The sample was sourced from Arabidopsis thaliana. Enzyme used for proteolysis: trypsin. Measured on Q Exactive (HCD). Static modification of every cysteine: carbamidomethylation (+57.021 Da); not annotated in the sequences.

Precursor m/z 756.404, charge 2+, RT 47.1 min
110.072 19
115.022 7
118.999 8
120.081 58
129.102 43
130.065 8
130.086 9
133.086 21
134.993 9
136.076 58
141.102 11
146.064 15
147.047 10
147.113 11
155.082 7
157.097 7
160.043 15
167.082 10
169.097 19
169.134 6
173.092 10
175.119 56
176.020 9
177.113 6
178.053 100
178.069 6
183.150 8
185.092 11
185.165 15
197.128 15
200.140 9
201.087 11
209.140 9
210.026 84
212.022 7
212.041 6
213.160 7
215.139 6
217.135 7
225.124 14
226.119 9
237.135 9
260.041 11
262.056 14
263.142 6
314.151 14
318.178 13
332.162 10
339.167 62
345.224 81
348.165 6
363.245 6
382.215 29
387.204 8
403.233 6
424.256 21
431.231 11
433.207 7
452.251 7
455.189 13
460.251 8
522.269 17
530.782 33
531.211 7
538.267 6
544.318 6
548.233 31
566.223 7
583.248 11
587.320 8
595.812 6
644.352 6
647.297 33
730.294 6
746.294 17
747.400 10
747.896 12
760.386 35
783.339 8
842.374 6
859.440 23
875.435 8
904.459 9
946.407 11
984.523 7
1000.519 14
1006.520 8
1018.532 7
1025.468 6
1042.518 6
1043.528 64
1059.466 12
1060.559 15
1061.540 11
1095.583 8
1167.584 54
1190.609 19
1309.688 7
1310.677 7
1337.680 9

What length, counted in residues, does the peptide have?
It has 13 residues.

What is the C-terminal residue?
Arginine, i.e. R.

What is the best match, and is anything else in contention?
[-17.0265]-QLNIPAEFRDGLR [0.99]

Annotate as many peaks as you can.
120.081 [imm. F] | 175.119 [y1] | 197.128 [a2] | 225.124 [b2] | 339.167 [b3] | 345.224 [y3] | 382.215 [y6(2+)] | 424.256 [a4] | 452.251 [b4] | 460.251 [y4] | 522.269 [y9-NH3(2+)] | 530.782 [y9(2+)] | 587.320 [y10(2+)] | 644.352 [y11(2+)] | 747.400 [precursor-H2O(2+)] | 747.896 [precursor-NH3(2+)] | 875.435 [y7-NH3] | 1043.528 [y9-NH3] | 1060.559 [y9] | 1167.584 [b10] | 1309.688 [a12] | 1337.680 [b12]